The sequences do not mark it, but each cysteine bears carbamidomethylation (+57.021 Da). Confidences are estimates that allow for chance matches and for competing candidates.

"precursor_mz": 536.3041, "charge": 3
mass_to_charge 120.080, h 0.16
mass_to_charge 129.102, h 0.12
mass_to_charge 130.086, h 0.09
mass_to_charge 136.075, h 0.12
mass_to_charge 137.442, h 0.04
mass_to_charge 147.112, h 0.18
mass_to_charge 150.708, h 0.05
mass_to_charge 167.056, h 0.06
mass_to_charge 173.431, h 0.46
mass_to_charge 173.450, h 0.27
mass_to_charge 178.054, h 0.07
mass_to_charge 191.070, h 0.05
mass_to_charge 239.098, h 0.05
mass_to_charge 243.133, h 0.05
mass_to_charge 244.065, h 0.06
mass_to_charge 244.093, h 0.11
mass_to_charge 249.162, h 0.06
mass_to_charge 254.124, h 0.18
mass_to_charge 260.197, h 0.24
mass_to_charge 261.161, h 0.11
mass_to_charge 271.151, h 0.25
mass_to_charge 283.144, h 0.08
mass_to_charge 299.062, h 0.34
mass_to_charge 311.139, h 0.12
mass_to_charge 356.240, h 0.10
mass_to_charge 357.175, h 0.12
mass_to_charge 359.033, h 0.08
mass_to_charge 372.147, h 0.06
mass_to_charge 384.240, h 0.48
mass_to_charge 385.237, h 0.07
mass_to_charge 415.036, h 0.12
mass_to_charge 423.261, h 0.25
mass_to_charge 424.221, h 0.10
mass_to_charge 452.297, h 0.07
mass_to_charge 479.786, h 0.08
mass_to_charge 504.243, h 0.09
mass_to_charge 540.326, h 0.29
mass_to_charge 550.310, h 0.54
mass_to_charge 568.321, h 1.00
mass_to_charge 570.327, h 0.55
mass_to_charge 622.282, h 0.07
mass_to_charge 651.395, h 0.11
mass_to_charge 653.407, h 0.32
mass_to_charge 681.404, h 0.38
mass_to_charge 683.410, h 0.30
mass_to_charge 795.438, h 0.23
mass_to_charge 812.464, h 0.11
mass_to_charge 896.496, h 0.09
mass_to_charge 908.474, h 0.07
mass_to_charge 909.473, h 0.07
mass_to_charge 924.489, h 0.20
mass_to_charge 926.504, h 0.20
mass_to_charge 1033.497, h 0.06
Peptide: NRIPSLNELFYLK
Conf.: 0.99
Competing matches: none
Modified residues: none
Share of listed intensity explained: 76%
Cleavages seen: 10 of 12
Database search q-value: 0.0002
From protein: Cilia- and flagella-associated protein 410 (Cfap410, Q8C6G1)
Location: 72-84
Protein's organism: Mus musculus
Precursor neutral mass: 1605.890 Da
Residues whose order the peaks leave open: N1-R2, P4-S5
Annotated peaks: 120.08: immonium F; 129.10: y(1)-H2O; 130.09: y(1)-NH3; 136.08: immonium Y; 147.11: y(1); 243.13: internal-EL; 244.09: internal-NE; 254.12: b(2)-NH3; 260.20: y(2); 261.16: internal-LF; 271.15: b(2); 283.14: internal-FY-CO; 311.14: internal-FY; 356.24: a(3); 357.18: internal-LNE; 384.24: b(3); 423.26: y(3); 424.22: internal-LFY; 504.24: internal-NELF; 540.33: a(5); 550.31: b(5)-H2O; 568.32: b(5); 570.33: y(4); 653.41: a(6); 681.40: b(6); 683.41: y(5); 795.44: b(7); 812.46: y(6); 896.50: a(8); 908.47: y(7)-H2O; 909.47: y(7)-NH3; 924.49: b(8); 926.50: y(7)

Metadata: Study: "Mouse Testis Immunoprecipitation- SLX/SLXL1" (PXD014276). The specimen is from Mus musculus. Proteins were digested with trypsin. Fragmentation was carried out by HCD.